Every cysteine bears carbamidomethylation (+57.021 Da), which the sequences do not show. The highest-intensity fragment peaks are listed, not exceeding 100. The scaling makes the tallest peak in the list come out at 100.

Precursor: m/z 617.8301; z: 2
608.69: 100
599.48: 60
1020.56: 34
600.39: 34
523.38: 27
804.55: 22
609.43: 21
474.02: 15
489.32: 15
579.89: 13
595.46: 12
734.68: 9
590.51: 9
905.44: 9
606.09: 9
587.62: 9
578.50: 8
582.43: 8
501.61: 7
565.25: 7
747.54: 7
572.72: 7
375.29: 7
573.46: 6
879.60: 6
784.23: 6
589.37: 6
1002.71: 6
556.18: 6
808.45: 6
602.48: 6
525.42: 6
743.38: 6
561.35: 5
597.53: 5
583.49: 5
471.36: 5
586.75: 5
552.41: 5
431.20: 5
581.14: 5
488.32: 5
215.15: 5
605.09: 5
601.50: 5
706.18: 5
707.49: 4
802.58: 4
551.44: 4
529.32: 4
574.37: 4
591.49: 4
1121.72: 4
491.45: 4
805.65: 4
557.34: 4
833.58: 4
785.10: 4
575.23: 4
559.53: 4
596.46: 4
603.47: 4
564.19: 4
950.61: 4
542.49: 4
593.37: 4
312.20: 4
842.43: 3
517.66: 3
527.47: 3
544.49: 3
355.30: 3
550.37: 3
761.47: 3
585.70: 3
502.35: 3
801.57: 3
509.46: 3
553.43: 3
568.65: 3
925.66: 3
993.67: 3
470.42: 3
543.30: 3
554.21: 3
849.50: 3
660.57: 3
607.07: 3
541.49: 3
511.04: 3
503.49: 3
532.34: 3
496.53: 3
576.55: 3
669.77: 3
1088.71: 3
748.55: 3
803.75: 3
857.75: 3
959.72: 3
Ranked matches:
- LTDTGSSVVVEK	0.99
Mods: none
Elemental formula: C52H91N13O21
Calculated monoisotopic mass: 1233.6452 Da
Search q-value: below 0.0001
Organism: Staphylococcus aureus
Residues whose order the peaks leave open: V10-K12
Annotated peaks: 215.15 is b2, 312.20 is b3-H2O, 375.29 is y3, 431.20 is b4, 488.32 is b5, 573.46 is y5, 608.69 is prec-H2O^2+, 743.38 is b8-H2O, 747.54 is y7, 748.55 is y7 isotope, 761.47 is b8, 804.55 is y8, 805.65 is y8 isotope, 905.44 is y9, 1020.56 is y10, 1121.72 is y11

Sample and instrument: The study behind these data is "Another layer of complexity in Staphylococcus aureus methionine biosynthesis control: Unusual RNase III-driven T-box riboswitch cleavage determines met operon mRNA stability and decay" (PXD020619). organism=Staphylococcus aureus subsp. aureus str. Newman. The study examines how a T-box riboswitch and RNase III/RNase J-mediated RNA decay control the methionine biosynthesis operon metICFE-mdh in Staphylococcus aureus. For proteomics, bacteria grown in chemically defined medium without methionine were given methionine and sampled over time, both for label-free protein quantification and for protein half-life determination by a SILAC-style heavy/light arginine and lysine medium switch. The sample was digested using trypsin. Acquired with CID fragmentation. Fragments were measured at unit resolution, so match them within 0.5 m/z.